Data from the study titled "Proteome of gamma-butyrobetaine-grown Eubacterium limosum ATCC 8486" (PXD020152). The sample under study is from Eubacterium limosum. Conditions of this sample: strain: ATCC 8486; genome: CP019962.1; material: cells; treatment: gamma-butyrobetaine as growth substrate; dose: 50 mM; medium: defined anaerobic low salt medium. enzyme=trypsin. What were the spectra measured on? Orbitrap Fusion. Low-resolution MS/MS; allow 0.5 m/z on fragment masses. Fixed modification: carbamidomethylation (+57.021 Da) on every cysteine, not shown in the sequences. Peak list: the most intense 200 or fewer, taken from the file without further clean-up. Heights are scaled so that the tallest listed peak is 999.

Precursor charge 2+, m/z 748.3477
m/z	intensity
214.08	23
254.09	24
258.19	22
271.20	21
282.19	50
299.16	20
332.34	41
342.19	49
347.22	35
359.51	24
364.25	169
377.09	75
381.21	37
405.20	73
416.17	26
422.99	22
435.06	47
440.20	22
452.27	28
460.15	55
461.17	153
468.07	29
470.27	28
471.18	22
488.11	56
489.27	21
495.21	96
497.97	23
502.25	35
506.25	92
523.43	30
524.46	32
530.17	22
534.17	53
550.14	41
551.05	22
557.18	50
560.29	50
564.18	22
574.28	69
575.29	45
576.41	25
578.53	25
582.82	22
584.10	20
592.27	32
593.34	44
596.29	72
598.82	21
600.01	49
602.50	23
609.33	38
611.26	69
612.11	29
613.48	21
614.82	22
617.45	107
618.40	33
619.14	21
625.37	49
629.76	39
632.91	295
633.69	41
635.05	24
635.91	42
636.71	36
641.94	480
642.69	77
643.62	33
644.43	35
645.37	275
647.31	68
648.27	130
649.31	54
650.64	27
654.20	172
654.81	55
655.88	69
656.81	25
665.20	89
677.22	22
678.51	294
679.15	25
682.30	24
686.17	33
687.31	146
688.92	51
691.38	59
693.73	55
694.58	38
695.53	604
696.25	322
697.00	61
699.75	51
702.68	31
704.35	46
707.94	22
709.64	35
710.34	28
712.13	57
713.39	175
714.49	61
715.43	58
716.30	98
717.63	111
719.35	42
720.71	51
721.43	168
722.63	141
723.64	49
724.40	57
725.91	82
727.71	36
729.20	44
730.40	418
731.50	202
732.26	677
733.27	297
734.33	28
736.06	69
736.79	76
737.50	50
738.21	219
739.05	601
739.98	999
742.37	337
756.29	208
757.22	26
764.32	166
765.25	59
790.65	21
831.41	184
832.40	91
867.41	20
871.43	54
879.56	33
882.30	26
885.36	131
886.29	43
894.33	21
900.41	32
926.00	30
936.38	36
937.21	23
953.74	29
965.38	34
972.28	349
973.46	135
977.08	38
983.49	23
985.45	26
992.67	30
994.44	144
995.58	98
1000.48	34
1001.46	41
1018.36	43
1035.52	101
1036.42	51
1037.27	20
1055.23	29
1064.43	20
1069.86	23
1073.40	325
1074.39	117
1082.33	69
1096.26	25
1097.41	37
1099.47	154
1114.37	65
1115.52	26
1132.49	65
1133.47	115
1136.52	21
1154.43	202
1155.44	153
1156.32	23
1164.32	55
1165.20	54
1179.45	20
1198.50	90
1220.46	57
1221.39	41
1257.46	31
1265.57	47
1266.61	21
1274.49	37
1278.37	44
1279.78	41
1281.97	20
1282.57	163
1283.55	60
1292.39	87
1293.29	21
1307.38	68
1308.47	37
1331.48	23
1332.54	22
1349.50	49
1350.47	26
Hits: {"NVQCYVN(deam)GVENAK": "98%"}
PTMs: deamidation on N7
Matched intensity: 29%
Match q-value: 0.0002
Precursor neutral mass: 1494.681 Da
Order taken from the database: N1-V2, E10-A12
Marked peaks: 214.08 (b2); 342.19 (b3); 461.17 (y4); 502.25 (b4); 560.29 (y5); 617.45 (y6); 618.40 (y6 iso1); 632.91 (y11-H2O²⁺); 641.94 (y11²⁺); 647.31 (b5-H2O); 648.27 (b5-NH3); 649.31 (b5-NH3 iso1); 665.20 (b5); 732.26 (y7); 733.27 (y7 iso1); 739.05 (precursor-H2O²⁺); 764.32 (b6); 765.25 (b6 iso1); 831.41 (y8); 832.40 (y8 iso1); 936.38 (b8); 937.21 (b8 iso1); 994.44 (y9); 995.58 (y9 iso1); 1035.52 (b9); 1036.42 (b9 iso1); 1154.43 (y10); 1155.44 (y10 iso1); 1265.57 (y11-NH3); 1266.61 (y11-NH3 iso1); 1282.57 (y11); 1283.55 (y11 iso1); 1349.50 (b12); 1350.47 (b12 iso1)